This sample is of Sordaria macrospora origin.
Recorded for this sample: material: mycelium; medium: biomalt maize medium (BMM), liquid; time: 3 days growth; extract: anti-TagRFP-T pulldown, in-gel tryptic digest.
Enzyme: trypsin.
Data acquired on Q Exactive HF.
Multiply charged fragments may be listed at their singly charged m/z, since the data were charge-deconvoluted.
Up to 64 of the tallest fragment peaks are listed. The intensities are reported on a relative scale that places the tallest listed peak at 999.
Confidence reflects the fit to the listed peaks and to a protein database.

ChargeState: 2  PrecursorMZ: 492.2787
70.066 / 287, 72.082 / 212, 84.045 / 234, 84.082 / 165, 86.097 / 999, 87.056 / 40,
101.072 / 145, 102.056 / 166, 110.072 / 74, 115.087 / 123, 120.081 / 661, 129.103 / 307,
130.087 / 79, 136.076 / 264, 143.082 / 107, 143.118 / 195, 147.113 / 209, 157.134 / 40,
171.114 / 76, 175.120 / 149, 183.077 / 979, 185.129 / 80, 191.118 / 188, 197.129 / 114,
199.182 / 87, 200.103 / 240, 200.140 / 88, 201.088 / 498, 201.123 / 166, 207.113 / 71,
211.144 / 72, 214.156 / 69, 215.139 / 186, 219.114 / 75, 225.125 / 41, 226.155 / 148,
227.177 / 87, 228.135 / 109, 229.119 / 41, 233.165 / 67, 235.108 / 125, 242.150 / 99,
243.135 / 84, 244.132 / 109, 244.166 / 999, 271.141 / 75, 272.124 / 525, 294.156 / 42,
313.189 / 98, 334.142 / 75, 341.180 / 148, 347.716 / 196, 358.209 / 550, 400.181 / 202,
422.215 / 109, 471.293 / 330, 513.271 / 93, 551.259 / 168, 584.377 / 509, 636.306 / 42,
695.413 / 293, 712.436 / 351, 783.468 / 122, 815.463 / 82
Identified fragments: imm(L/I) = 86.097, y2 = 244.166, b2-H2O = 183.077, y3 = 358.209, b3 = 272.124, y5 = 584.377, b2 = 201.088, y6 = 712.436, y4 = 471.293, y1-H2O = 129.103, y6-NH3 = 695.413, imm(P) = 70.066, internal-AQ = 200.103, imm(Q-NH3) = 84.045, y1 = 147.113, b4 = 400.181, a1 = 102.056, imm(K-NH3) = 84.082, y3-NH3 = 341.180, y2-H2O = 226.155, imm(Q) = 101.072, internal-AA-CO = 115.087, y7 = 783.468, internal-LN = 228.135, a3 = 244.132, internal-AA = 143.082, internal-QL = 242.150, internal-AQL = 313.189, b5 = 513.271, internal-LN-CO = 200.140, internal-LL = 227.177, internal-LL-CO = 199.182, y1-NH3 = 130.087, internal-AAQ = 271.141, internal-QL-CO = 214.156, imm(N) = 87.056
Top candidate: [+42.0106]-SAAQLLNPK
Confidence: secure
Alternatives: -
Modifications: acetylation on the N-terminus; Molecular formula: C43H74N12O14; Calculated monoisotopic mass: 982.5447 Da; Mass error: -1.9 ppm; Bond coverage: 7 of 8; Organism: Sordaria macrospora; Residues whose order the peaks leave open: S1-A2